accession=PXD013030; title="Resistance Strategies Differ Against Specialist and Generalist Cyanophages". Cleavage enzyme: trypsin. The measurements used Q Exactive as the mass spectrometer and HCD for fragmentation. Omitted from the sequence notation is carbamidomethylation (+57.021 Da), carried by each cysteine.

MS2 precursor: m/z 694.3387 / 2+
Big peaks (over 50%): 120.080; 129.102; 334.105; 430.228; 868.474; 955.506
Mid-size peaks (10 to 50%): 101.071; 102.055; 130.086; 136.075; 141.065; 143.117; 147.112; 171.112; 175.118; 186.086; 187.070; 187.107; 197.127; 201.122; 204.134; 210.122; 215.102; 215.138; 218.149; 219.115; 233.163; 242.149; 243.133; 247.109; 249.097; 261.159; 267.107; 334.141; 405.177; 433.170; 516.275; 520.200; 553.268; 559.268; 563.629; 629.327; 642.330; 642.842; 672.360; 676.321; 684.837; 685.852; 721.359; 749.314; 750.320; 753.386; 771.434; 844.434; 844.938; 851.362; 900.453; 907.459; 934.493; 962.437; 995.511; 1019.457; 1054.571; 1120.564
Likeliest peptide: N[+0.9840]AM[+15.9949]VSPVLEPDAK (firm, 98%)
Share of listed intensity explained: 39% | Bonds covered: 9 of 12 | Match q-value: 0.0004 | Measured neutral mass: 1386.663 Da
Peaks accounted for: 868.474: y8, 955.506: y9, 334.105: b3, 430.228: y4, 129.102: y1-18, 147.112: y1, 1054.571: y10, 187.070: b2, 218.149: y2, 405.177: a4, 520.200: b5, 130.086: y1-17, 102.055: imm E, 433.170: b4, 672.360: y6, 201.122: y2-17, 334.141: int. M[+15.9949]VS, 559.268: y5